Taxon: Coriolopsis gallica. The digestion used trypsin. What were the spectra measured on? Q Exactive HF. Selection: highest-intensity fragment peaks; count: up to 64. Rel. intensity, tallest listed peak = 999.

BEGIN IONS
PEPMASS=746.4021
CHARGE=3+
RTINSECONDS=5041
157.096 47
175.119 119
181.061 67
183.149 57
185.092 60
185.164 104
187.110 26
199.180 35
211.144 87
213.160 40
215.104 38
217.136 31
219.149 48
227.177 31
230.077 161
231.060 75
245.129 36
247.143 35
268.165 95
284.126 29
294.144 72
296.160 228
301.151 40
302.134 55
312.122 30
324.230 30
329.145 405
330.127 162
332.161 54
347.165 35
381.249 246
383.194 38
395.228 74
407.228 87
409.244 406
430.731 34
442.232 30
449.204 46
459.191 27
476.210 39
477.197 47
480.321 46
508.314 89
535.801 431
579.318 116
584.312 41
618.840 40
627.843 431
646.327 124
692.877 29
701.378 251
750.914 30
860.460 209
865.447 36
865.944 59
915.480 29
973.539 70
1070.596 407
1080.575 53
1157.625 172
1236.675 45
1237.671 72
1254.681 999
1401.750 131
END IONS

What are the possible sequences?
1. [Gln->pyro-Glu]-QAILVNDVFPSPLITGNKGDR - 99%

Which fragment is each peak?
y1	175.12
y3	347.17
y6	646.33
y8	860.46
y8^2+	430.73
y9	973.54
y10	1070.60
y10^2+	535.80
y11	1157.63
y11^2+	579.32
y12	1254.68
y12^2+	627.84
y13	1401.75
y13^2+	701.38
y14^2+	750.91
y16^2+	865.45
b3	296.16
b4	409.24
b5	508.31
b10	1080.58
y12-H2O	1236.68
y12-H2O^2+	618.84
a3	268.17
a4	381.25
a5	480.32
int(PS-CO)	157.10
int(PL-CO)	183.15
int(PS)	185.09
int(LV-CO)	185.16
int(DV-CO)	187.11
int(IL-CO)	199.18
int(PL)	211.14
int(LV)	213.16
int(DV)	215.10
int(FP-CO)	217.14
int(VF-CO)	219.15
int(IL)	227.18
int(ND)	230.08
int(FP)	245.13
int(VF)	247.14
int(KGD)	301.15
int(PLI)	324.23
int(VND)	329.15
int(FPS)	332.16
int(PSPL)	395.23
int(LVND)	442.23
int(NDVF)	476.21
y16^2+ isotope	865.94

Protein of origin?
laccase (lac1, Q1W6B1), residues 44 to 64 (shared; other genes: 3).